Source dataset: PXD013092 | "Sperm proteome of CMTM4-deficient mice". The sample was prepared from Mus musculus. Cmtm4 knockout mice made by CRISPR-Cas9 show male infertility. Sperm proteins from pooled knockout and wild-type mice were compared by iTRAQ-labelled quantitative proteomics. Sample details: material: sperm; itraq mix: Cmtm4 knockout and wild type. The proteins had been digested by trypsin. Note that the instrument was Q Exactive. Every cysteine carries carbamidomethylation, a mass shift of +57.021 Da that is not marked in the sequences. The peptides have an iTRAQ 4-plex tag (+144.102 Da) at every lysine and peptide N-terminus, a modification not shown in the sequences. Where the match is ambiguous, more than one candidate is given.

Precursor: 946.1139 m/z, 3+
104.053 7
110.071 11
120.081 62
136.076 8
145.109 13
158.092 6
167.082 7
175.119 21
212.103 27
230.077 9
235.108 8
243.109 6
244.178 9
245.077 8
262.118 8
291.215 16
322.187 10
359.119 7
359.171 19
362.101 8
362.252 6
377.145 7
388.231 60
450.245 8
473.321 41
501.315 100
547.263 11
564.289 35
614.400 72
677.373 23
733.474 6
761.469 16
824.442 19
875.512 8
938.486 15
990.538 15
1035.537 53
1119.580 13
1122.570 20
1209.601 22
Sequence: VSGILFNDEMDDFSSPNFINQFR
Assignment confidence: secure, 99%
Modified residues: only the fixed ones
Formula: C124[13C]3H186N31[15N]O40S
Error: -3.4 ppm
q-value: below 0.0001
Order not shown by the fragments: S2-G3, M10-F13
What each peak is: {"104.053": "immonium M", "120.081": "immonium F", "145.109": "cleaved tag", "158.092": "y1-NH3", "175.119": "y1", "212.103": "int. PN", "230.077": "int. ND", "235.108": "int. FS", "243.109": "int. NQ", "244.178": "b1", "245.077": "int. DE", "262.118": "int. FN", "322.187": "y2", "359.119": "int. NDE", "359.171": "int. PNF", "362.101": "int. MDD", "377.145": "int. FND", "388.231": "b3", "450.245": "y3", "473.321": "a4", "501.315": "b4", "547.263": "y4-NH3", "564.289": "y4", "614.400": "b5", "677.373": "y5", "733.474": "a6", "761.469": "b6", "824.442": "y6", "875.512": "b7", "938.486": "y7", "990.538": "b8", "1035.537": "y8", "1119.580": "b9", "1122.570": "y9", "1209.601": "y10"}